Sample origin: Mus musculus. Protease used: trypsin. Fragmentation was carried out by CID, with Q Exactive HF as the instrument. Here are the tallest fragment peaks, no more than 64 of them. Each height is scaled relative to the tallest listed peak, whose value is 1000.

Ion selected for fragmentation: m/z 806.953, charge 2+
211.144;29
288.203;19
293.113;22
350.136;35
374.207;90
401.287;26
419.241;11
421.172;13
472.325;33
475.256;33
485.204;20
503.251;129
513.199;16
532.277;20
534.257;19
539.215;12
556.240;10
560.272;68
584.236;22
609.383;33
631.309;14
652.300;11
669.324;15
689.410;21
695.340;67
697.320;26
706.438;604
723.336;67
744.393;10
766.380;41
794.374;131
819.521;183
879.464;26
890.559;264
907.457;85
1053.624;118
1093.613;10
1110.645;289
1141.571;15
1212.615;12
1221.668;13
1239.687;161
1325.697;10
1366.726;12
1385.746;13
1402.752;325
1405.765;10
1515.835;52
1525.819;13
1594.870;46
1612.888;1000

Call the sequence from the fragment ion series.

Neutral mass 1611.891 Da (precursor m/z 806.953, 2+).

y series, C-terminal residue first, counted from water plus a proton (19.018):
y2 288.203: +269.185 = tentatively L/I + R, order unknown
y3 401.287: +113.084 = L/I
y4 472.325: +71.038 = A
y5 609.383: +137.058 = H
y6 706.438: +97.055 = P
y7 819.521: +113.083 = L/I
y8 890.559: +71.038 = A
y9 1053.624: +163.065 = Y
y10 1110.645: +57.021 = G
y11 1239.687: +129.042 = E
y12 1402.752: +163.065 = Y
y13 1515.835: +113.083 = L/I
Between the last y ion and the whole peptide (MH+): 97.06 = P

For the b series, read from the N-terminus and start from a proton (1.007):
b2 211.144: +210.137 = tentatively L/I + P, order unknown
b3 374.207: +163.063 = Y
b4 503.251: +129.044 = E
b5 560.272: +57.021 = G
b6 723.336: +163.064 = Y
b7 794.374: +71.038 = A
b8 907.457: +113.083 = L/I
b10 1141.571: +234.114 = tentatively A + Y, or F + S, or H + P, order unknown
b11 1212.615: +71.044 = A
b12 1325.697: +113.082 = L/I
The whole peptide (MH+ - H2O) lies 269.19 above the last b ion, matching tentatively L/I + R, order unknown

Sequence with mass gaps: PLYEGYALPHAL(269.185 Da). Mass does not tell L from I, so L stands for either.

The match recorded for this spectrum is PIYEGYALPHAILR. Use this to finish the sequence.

269.185: LR, 269.185 by calculation
The whole peptide comes to 1611.877 Da, against 1611.891 measured.

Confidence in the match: very strong
Peaks accounted for:
ion	m/z
y2	288.203
y3	401.287
y4	472.325
y5	609.383
y6	706.438
y7	819.521
y8	890.559
y9	1053.624
y10	1110.645
y11	1239.687
y12	1402.752
y13	1515.835
b2	211.144
b3	374.207
b4	503.251
b5	560.272
b6	723.336
b7	794.374
b8	907.457
b10	1141.571
b11	1212.615
b12	1325.697
y6-NH3	689.410
y10-NH3	1093.613
y11-H2O	1221.668
a4	475.256
a5	532.277
a6	695.340
a7	766.380
a8	879.464
parent	1612.888
internal YE	293.113
internal YEG	350.136
internal ALPH	419.241
internal EGYA	421.172
internal YEGY	513.199